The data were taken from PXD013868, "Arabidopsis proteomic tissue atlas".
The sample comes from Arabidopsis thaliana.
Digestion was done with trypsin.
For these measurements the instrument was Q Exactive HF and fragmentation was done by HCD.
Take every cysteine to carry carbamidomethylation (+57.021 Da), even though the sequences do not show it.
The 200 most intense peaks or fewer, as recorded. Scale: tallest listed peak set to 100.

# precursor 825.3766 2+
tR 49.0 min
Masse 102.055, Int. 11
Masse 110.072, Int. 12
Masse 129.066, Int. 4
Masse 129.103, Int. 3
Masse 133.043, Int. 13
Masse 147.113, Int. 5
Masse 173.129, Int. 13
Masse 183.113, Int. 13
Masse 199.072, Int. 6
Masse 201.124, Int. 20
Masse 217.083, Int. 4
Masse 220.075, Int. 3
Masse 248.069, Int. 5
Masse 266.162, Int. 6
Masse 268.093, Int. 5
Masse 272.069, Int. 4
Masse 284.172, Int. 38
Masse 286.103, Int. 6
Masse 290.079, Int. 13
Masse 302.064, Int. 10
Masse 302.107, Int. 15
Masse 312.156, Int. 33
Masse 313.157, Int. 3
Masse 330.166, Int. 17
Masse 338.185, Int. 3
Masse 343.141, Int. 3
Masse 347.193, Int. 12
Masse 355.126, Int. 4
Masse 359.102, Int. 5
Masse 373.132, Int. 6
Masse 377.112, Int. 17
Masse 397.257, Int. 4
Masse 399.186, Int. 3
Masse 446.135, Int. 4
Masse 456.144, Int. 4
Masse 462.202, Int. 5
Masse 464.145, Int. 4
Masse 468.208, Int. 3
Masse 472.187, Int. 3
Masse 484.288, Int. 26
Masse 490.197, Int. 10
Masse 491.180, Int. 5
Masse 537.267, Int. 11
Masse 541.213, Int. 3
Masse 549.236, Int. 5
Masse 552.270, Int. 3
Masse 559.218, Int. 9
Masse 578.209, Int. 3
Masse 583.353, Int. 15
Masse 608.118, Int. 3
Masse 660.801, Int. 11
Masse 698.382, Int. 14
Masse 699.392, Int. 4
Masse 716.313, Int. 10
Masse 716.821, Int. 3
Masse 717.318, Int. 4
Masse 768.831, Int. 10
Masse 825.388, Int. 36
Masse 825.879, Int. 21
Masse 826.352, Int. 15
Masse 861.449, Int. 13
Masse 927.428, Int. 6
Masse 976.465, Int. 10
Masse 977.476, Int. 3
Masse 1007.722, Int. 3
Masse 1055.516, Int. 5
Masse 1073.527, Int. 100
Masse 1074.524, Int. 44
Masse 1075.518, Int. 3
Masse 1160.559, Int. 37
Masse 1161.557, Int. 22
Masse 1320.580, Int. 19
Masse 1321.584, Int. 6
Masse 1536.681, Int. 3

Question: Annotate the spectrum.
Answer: 102.06 (Imm-E), 110.07 (Imm-H), 129.10 (y(1)-H2O), 133.04 (Imm-C(cam)), 147.11 (y(1)), 173.13 (a(2)), 183.11 (b(2)-H2O), 199.07 (internal SE-H2O), 201.12 (b(2)), 217.08 (internal SE), 220.08 (internal CS-CO), 248.07 (internal CS), 266.16 (y(2)-H2O), 272.07 (internal EC-H2O), 284.17 (y(2)), 290.08 (internal EC), 312.16 (b(3)-H2O), 313.16 (b(3)-H2O isotope), 330.17 (b(3)), 338.19 (internal SIH), 359.10 (internal SEC-H2O), 377.11 (internal SEC), 397.26 (y(3)), 462.20 (a(4)), 464.15 (internal SECS), 472.19 (b(4)-H2O), 484.29 (y(4)), 490.20 (b(4)), 491.18 (internal PDYD), 537.27 (y(9)^2+), 559.22 (b(5)-H2O), 583.35 (y(5)), 660.80 (y(11)^2+), 698.38 (y(6)), 699.39 (y(6) isotope), 716.31 (y(12)-H2O^2+), 716.82 (y(12)-H2O^2+ isotope), 717.32 (y(12)-H2O^2+ 2nd isotope), 768.83 (y(13)^2+), 861.45 (y(7)), 976.47 (y(8)), 977.48 (y(8) isotope), 1055.52 (y(9)-H2O), 1073.53 (y(9)), 1074.52 (y(9) isotope), 1075.52 (y(9) 2nd isotope), 1160.56 (y(10)), 1161.56 (y(10) isotope), 1320.58 (y(11)), 1321.58 (y(11) isotope)

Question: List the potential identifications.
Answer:
  LSECSPDYDVSIHK (high, 99%)

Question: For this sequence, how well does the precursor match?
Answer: -1.0 ppm, based on a calculated m/z of 825.3774.